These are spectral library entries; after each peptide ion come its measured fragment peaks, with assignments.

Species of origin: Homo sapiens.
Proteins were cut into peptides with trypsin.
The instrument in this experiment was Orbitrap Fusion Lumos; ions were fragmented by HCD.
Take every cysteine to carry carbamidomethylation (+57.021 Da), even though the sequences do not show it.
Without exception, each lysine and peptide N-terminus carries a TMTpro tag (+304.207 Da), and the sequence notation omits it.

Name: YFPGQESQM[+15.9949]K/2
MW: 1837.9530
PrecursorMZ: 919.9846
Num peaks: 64
178.400 42
178.405 588
178.411 613
178.416 40
230.170 112
233.180 49
305.214 150 whole tag
376.288 70
404.283 115
440.283 146 a1
451.320 108 y1
468.278 551 b1
534.357 114 y2-CH4SO
567.346 57
580.816 42
587.352 158 a2
598.356 60 y2
615.319 101
615.347 455 b2
654.349 49
679.319 56
749.448 108 y4-CH4SO
769.421 38 b4
813.445 59 y4
813.914 36
845.458 42
855.939 74
856.440 625
878.490 64 y5-CH4SO
879.477 43 b5-H2O
880.930 40
887.985 999 p-CH4SO++
888.437 306
897.479 70 b5
942.489 35 y5
998.467 35
1026.521 109 b6
1063.570 48 y7-CH4SO
1097.558 54
1113.554 46 b7
1145.534 40
1160.622 538 y8-CH4SO
1224.620 232 y8
1241.611 94 b8
1307.691 144 y9-CH4SO
1308.594 68
1324.647 44 b9-CH4SO
1371.689 94 y9
1372.593 43
1470.754 40
1545.802 39
1550.734 73
1551.734 91
1554.744 49
1556.754 102
1609.798 35
1612.832 46
1613.827 189
1614.825 249
1617.835 168
1619.843 245
1677.828 105
1681.832 66
1683.840 113
Conf.: 0.99

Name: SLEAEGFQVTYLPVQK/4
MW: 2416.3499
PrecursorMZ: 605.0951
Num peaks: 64
120.081 685 imm F
136.076 297 imm Y
169.134 335 internal-PV-CO
177.102 149 internal-GF-CO
178.404 293
178.411 551
183.113 50
197.129 161 internal-PV
200.139 54 internal-QV-CO
201.087 99 internal-EA
205.097 51 internal-GF
228.134 64 internal-QV
230.170 68
237.123 94 internal-TY-CO
249.160 48
265.119 103 internal-TY
276.134 126 internal-FQ
281.188 144
281.680 154 y2-NH3++
290.193 51 y2++
294.145 55
305.215 101 whole tag
311.172 164
325.187 101 internal-PVQ
333.156 96 internal-GFQ
346.176 148
353.209 68
379.741 61 y4-NH3++
388.254 484 y4++
388.288 52
392.247 123 b1
417.730 97
437.235 46
444.796 81 y5++
446.241 227
451.321 773 y1
474.235 51
505.331 278 b2
519.776 125
561.369 99 y2-H2O
562.353 288 y2-NH3
574.799 51
579.379 890 y2
618.379 101
633.339 86
634.374 734 b3
674.857 55
678.448 173 y3
683.863 80
705.411 555 b4
731.462 88
774.497 47
775.500 968 y4
806.459 50 p+++
834.453 463 b5
873.463 77 b6-H2O
888.584 91 y5
890.472 73
891.474 999 b6
1010.547 80 a7
1038.542 338 b7
1166.600 103 b8
1348.702 49 b10-H2O
1821.763 47
Conf.: 0.99

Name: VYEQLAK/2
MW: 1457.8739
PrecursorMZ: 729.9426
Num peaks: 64
178.408 999
178.414 16
178.417 19
179.170 14
230.170 117
232.177 25
233.180 47
305.215 118 whole tag
376.289 65 a1
404.284 151 b1
420.242 29
450.294 15
451.321 132 y1
489.337 13
501.337 33
522.359 97 y2
567.348 43 b2
607.410 18
614.420 15
615.425 25
617.397 21
635.443 41 y3
660.420 14
696.391 39 b3
697.392 46
697.434 50
698.438 309
721.445 21
746.465 15
747.473 17
763.504 31 y4
764.506 44
780.443 15
824.450 76 b4
825.453 95
874.533 13 y5-H2O
883.549 15
892.543 30 y5
893.545 34 y5 iso1
895.535 18
929.438 15
929.500 16
937.533 33 b5
938.538 104
1008.571 40 b6
1009.575 97
1055.609 39 y6
1056.611 122
1074.600 14
1155.677 53
1227.714 29
1230.725 21
1232.731 20
1233.729 27
1234.729 88
1238.743 72
1280.734 17
1286.748 24
1297.758 71
1298.751 233
1301.757 90
1302.760 126
1303.764 172
1304.766 233
Conf.: 0.99